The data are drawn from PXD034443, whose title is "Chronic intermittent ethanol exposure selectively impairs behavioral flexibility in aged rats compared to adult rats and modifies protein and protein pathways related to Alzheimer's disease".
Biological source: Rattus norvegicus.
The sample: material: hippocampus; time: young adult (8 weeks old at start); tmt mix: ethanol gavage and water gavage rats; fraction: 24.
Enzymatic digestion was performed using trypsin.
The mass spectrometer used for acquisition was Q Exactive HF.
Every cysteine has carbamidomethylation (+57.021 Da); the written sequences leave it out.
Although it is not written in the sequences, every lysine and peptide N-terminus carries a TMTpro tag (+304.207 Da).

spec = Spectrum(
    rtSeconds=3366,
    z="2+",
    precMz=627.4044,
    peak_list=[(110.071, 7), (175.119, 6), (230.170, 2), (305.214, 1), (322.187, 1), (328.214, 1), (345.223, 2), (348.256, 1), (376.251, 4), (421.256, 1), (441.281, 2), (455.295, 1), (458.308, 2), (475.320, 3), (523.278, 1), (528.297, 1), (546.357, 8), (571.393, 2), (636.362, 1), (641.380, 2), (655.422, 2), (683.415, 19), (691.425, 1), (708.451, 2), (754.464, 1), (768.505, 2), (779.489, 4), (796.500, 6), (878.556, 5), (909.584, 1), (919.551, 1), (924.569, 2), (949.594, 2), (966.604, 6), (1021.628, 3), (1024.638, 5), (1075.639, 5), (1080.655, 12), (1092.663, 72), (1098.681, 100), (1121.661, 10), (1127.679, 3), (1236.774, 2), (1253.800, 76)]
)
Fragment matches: 175.12: y1 +R, 345.22: y3 +GI, 458.31: y4 +L, 571.39: y5 +I, 708.45: y6 +H, 779.49: y7 +A, 878.56: y8 +V, 376.25: b1 +A, 475.32: b2 +V, 546.36: b3 +A, 683.42: b4 +H, 796.50: b5 +I, 909.58: b6 +L, 455.30: b6++, 966.60: b7 +G, 441.28: y4-NH3, 691.43: y6-NH3, 348.26: a1, 655.42: a4, 768.51: a5, 1253.80: p, 322.19: int(AHI), 421.26: int(VAHI), 110.07: imm. H, 305.21: cleaved tag
Assignment: AVAHILGIR
Probability correct: 99%
Runners-up: none
Mass error: +0.2 ppm
Matched intensity: 42%
Bonds covered: 8 of 8
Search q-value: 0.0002
From protein: Fatty acid synthase (Fasn, P12785)
Species: Rattus norvegicus
Order not shown by the fragments: none